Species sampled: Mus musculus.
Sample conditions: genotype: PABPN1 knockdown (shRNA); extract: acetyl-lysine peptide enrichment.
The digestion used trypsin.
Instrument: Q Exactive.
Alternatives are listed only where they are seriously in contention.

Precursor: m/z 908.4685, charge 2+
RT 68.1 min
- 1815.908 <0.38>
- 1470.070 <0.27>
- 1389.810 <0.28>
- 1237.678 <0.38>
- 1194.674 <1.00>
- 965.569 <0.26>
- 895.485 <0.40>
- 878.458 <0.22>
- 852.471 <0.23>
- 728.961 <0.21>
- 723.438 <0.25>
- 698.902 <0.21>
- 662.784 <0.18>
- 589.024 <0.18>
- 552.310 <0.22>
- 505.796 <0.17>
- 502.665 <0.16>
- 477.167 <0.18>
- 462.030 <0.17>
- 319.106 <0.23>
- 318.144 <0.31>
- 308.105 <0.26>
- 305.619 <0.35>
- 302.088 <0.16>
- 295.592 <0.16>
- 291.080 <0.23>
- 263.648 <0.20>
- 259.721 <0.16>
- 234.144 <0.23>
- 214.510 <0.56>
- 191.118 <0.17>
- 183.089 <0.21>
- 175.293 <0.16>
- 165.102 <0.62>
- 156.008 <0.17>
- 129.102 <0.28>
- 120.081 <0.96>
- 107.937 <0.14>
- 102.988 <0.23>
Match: no peptide assigned
Neutral mass: 1814.922 Da